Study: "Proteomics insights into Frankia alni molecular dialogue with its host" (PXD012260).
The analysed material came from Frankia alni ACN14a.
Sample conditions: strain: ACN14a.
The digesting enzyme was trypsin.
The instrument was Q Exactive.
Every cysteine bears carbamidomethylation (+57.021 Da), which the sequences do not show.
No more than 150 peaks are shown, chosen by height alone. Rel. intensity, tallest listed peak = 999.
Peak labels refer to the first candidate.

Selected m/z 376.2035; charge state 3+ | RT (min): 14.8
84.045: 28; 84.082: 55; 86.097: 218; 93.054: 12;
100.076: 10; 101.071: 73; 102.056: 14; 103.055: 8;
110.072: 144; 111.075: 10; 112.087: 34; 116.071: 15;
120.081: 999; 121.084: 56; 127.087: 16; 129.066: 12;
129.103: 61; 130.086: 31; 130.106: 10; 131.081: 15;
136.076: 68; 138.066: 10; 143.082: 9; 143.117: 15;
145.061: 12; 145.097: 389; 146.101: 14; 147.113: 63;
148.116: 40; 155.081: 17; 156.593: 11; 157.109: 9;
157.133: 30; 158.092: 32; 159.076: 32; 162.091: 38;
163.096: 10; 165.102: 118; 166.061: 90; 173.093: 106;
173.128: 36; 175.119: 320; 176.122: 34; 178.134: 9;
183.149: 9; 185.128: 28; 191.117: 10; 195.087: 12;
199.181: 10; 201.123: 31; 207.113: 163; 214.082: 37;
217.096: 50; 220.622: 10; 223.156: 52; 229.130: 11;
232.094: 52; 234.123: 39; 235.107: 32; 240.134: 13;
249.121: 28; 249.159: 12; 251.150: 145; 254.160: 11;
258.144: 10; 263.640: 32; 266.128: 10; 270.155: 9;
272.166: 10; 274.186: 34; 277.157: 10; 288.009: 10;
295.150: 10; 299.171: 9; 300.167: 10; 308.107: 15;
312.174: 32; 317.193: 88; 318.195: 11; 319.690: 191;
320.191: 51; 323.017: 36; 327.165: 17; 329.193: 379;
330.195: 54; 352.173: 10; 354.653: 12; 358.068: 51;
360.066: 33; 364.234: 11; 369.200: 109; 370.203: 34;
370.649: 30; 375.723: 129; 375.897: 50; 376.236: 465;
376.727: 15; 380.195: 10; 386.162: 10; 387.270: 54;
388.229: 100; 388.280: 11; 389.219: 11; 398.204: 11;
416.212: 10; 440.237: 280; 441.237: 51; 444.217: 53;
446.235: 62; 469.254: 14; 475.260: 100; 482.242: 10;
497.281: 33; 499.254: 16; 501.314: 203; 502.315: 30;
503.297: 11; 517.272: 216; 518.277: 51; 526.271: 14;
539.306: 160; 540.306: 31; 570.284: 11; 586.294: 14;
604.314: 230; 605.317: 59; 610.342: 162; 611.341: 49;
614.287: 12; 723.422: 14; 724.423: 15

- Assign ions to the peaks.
  86.097 imm(L/I), 110.072 imm(H), 111.075 imm(H) isotope, 112.087 imm(R-NH3), 145.097 a(2), 146.101 a(2) isotope, 155.081 b(2)-H2O, 156.593 y(2) 2+, 157.109 y(1)-H2O, 158.092 y(1)-NH3, 173.093 b(2), 175.119 y(1), 176.122 y(1) isotope, 214.082 int(SGS-H2O), 220.622 y(4) 2+, 232.094 int(SGS), 240.134 int(GSL-H2O), 258.144 int(GSL), 270.155 y(5) 2+, 295.150 y(2)-NH3, 299.171 int(AVAG), 312.174 y(2), 352.173 y(3)-NH3, 369.200 y(3), 370.203 y(3) isotope, 386.162 b(5)-H2O, 440.237 y(4), 441.237 y(4) isotope, 499.254 b(6)-H2O, 539.306 y(5), 540.306 y(5) isotope, 570.284 b(7)-H2O, 610.342 y(6), 611.341 y(6) isotope, 723.422 y(7)

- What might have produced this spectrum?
  TASGSLAVAGHR
Posterior probability: 99%
Other possibilities: nothing close